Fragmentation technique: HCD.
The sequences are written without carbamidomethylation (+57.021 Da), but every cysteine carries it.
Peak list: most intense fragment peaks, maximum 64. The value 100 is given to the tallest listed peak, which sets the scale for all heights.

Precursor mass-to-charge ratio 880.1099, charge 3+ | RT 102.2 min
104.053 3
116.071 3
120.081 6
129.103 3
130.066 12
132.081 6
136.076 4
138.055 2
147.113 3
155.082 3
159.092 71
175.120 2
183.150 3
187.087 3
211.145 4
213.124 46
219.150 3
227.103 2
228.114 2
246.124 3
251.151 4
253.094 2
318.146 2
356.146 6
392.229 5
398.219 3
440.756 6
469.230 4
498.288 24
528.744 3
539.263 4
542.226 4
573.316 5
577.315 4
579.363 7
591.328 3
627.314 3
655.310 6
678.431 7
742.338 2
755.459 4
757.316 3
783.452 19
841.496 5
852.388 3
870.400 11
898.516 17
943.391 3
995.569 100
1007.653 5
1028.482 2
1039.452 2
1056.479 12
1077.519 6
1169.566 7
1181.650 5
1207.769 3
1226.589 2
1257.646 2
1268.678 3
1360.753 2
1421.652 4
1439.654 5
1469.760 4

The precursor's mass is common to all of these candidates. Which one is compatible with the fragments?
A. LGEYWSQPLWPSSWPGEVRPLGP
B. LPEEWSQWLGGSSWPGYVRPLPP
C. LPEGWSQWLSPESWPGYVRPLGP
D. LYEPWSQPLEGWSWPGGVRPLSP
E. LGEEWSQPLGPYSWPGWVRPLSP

Answer: B, LPEEWSQWLGGSSWPGYVRPLPP. Count the b and y ions that match: 1 for A, 20 for B, 2 for C, 1 for D and 1 for E.

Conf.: 99%
Peak annotations: y(1) (116.071), imm(Y) (136.076), internal PG (155.082), imm(W) (159.092), a(2) (183.150), b(2) (211.145), y(2) (213.124), internal PE (227.103), internal PGY (318.146), internal PEE (356.146), b(4) (469.230), y(9)++ (498.288), internal PEEW (542.226), internal PGYVR (573.316), y(5) (579.363), y(10)++ (591.328), a(5) (627.314), b(5) (655.310), y(6) (678.431), b(6) (742.338), internal PEEWSQ (757.316), y(7) (841.496), b(7)-H2O (852.388), b(7) (870.400), y(8) (898.516), y(9) (995.569), a(8) (1028.482), b(8)-NH3 (1039.452), b(8) (1056.479), b(9) (1169.566), y(10) (1181.650), b(10) (1226.589), y(11) (1268.678), b(13)-H2O (1439.654), y(14) (1469.760)